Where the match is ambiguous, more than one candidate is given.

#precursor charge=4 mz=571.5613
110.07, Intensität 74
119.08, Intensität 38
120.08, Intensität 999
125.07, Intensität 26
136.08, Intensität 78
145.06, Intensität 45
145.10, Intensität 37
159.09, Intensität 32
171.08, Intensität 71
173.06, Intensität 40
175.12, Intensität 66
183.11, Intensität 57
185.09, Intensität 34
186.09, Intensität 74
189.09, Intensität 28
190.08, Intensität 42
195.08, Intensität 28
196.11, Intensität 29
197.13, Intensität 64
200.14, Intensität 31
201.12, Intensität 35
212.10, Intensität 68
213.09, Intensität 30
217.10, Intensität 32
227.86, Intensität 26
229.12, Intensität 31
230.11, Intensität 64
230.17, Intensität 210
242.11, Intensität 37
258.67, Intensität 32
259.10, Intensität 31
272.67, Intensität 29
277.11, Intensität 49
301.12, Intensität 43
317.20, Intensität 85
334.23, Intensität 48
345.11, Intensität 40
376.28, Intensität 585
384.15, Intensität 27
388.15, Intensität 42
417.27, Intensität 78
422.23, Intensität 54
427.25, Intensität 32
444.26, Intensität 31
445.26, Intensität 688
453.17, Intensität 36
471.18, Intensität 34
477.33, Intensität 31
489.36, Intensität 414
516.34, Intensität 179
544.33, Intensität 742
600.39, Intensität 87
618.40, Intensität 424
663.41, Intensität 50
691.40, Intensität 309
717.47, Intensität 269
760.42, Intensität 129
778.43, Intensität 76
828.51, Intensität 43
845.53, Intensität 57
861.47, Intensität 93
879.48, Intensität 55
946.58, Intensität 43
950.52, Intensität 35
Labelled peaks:
y_1 +K(+229.16) 376.28
y_2 +I 489.36
y_3 +E 618.40
y_4 +V 717.47
y_5 +Q 845.53
y_6 +T 946.58
b_1 +(+229.16)-S 317.20
b_2 +Q 445.26
b_3 +V 544.33
b_4 +F 691.40
b_5 +S 778.43
b_6 +T 879.48
b_7 +A 950.52
y_3-H2O 600.39
y_5-NH3 828.51
b_2-H2O 427.25
b_5-H2O 760.42
b_6-H2O 861.47
a_2 417.27
a_3 516.34
a_4 663.41
internal DG-CO 145.06
internal ST-H2O 171.08
internal DG 173.06
internal GQ 186.09
internal ST 189.09
internal VE-CO 201.12
internal QT-H2O 212.10
internal VE 229.12
internal QT 230.11
internal DGQ 301.12
internal SDGQ 388.15
imm(F) 120.08
intact tag 230.17
Possible peptides:
1. (+229.16)-SQVFSTASDGQTQVEIK(+229.16) [very high]
Elemental formula: C93[13C]8H165N23[15N]2O34
Explained intensity: 84%
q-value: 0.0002
Species: Drosophila melanogaster
Observed mass: 2282.216 Da
Order not fixed by the main ion series: S8-Q11

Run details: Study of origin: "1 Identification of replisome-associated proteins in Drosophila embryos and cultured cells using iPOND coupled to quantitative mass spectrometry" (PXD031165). Species sampled: Drosophila melanogaster. The sample: extract: iPOND streptavidin pull-down of EdU-labelled nascent chromatin; multiplexed conditions: EdU pulse and thymidine chase replicates. Proteins were cut into peptides with trypsin. Fragmentation method: HCD.